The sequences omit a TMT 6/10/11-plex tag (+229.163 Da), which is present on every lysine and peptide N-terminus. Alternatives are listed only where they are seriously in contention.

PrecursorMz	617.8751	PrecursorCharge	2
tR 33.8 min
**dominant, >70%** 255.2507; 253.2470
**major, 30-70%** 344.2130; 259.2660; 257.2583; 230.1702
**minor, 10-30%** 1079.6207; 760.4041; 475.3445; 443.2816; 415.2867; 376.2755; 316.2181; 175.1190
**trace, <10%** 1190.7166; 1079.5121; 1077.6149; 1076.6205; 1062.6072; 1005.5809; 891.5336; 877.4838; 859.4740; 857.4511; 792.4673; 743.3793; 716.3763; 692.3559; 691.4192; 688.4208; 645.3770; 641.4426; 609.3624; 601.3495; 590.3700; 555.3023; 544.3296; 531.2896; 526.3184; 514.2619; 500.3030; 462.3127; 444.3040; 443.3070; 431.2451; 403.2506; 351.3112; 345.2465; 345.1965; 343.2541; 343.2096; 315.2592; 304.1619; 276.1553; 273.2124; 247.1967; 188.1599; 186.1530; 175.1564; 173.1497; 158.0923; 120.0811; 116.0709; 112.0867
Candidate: NVTTDVK
P(correct): 99%
Also possible: none
Modifications: only the fixed ones
Error: +1.8 ppm
Cleavages seen: 6 of 6
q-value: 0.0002
Source protein: Mitochondrial porin (KIW84_011940, A0A9D5BGC6)
Residues whose order the peaks leave open: none
Ion assignments: {"230.1702": "tag ion", "344.2130": "b1", "475.3445": "y2", "760.4041": "b5", "376.2755": "y1", "415.2867": "a2", "443.2816": "b2", "316.2181": "a1", "792.4673": "y5", "544.3296": "b3", "691.4192": "y4", "590.3700": "y3", "891.5336": "y6", "859.4740": "b6", "645.3770": "b4", "743.3793": "b5-NH3", "609.3624": "parent-NH3²⁺", "526.3184": "b3-H2O"}

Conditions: In terms of species, the sample is from Lathyrus oleraceus subsp. oleraceus. Sample conditions: material: seed protein isolate. For digestion, trypsin was used. The data come from Q Exactive.